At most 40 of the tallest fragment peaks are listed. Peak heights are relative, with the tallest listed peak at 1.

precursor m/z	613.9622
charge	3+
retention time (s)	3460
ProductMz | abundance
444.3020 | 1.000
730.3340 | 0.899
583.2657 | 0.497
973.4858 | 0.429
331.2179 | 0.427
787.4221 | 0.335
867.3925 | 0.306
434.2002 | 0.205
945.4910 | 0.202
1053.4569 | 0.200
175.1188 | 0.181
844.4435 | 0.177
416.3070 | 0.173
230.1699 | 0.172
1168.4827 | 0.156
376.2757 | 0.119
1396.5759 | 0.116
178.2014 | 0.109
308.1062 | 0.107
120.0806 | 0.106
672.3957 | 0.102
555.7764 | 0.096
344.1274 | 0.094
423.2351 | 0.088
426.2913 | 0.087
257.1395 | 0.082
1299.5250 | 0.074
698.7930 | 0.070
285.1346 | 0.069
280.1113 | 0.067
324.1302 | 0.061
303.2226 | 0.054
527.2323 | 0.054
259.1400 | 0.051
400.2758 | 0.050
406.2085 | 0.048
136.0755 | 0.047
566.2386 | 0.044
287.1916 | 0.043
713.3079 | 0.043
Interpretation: [TMT6plex]-TIPMDGEHFC[Carbamidomethyl]FTR (prob. 0.99)
Chemical formula: C78[13C]4H123N20[15N]O23S2
Backbone bonds with an ion: 11 of 12
Protein match: Aldehyde dehydrogenase X, mitochondrial (Aldh1b1, Q9CZS1)
Protein positions: 162-174
Species: Mus musculus
Neutral mass: 1838.865 Da
Stretches of unproven order: F11-T12
Fragment assignments: 444.3020: b2, 730.3340: y5, 583.2657: y4, 973.4858: b7, 331.2179: b1, 787.4221: b5, 867.3925: y6, 434.2002: y6^2, 945.4910: a7, 1053.4569: y8, 175.1188: y1, 844.4435: b6, 416.3070: a2, 230.1699: intact tag, 1168.4827: y9, 1396.5759: y11, 308.1062: int(FC[Carbamidomethyl]), 120.0806: immonium F, 672.3957: b4, 555.7764: b8^2, 344.1274: int(PMD), 423.2351: y3, 426.2913: b2-H2O, 257.1395: int(HF-CO), 1299.5250: y10, 698.7930: y11^2, 285.1346: int(HF), 280.1113: int(FC[Carbamidomethyl]-CO), 324.1302: int(GEH), 303.2226: a1, 527.2323: y8^2, 259.1400: y2-NH3, 406.2085: y3-NH3, 566.2386: y4-NH3, 713.3079: y5-NH3

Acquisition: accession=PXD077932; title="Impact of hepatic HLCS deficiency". Taxon: Mus musculus. Peptides were produced with trypsin as the protease. Instrument = Orbitrap Fusion Lumos; fragmentation = HCD.